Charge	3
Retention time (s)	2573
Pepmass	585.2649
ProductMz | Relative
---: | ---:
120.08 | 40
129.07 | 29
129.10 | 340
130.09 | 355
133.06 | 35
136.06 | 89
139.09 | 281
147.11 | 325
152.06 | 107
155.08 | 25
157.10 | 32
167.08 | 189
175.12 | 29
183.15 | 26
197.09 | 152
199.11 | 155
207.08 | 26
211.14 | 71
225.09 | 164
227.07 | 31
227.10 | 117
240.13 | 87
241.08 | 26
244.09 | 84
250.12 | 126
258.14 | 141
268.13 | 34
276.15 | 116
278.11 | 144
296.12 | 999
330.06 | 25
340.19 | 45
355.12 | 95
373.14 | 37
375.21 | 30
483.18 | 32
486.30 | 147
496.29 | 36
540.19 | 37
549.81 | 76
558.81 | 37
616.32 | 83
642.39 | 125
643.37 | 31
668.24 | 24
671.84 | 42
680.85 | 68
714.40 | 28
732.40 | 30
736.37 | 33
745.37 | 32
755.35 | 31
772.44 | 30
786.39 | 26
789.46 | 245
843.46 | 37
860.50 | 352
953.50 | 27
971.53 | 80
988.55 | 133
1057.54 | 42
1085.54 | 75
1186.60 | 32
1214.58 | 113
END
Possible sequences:
#1 S[Phospho]PEEDQQAFRPLEK (prob. 99%)
Modified residues: phosphorylation on S1; Formula: C72H113N20O29P; Theoretical neutral mass: 1752.7720 Da; Precursor error: +0.5 ppm; Intensity explained: 71%; Cleavages seen: 11 of 13; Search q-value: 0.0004; From protein: Nestin (Nes, Q6P5H2); Organism: Mus musculus; Measured neutral mass: 1752.773 Da; Residues whose order the peaks leave open: S1-P2, P11-L12
Peak identities:
imm. F: 120.08
y1-H2O: 129.10
y1-NH3: 130.09
y1: 147.11
b2-H3PO4: 167.08
int. PL-CO: 183.15
int. PE-CO: 199.11
int. PL: 211.14
int. PE: 227.10
int. DQ: 244.09
y2-H2O: 258.14
y2: 276.15
b3-H3PO4: 296.12
int. PLE: 340.19
int. EDQ-H2O: 355.12
int. EDQ: 373.14
int. AFR: 375.21
y4: 486.30
int. RPLE: 496.29
b5-H3PO4: 540.19
y9-H2O²⁺: 549.81
y9²⁺: 558.81
y10²⁺: 616.32
y5: 642.39
y11-H2O²⁺: 671.84
y11²⁺: 680.85
y12-H2O²⁺: 736.37
y12²⁺: 745.37
b13-H3PO4²⁺: 755.35
y6: 789.46
y7: 860.50
y8-NH3: 971.53
y8: 988.55

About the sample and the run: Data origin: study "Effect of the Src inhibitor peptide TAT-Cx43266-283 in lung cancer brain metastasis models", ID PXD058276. The sample was sourced from Mus musculus. Recorded for this sample: extract: phosphopeptides (titanium dioxide enrichment). The digest was prepared with trypsin. MS used: Q Exactive.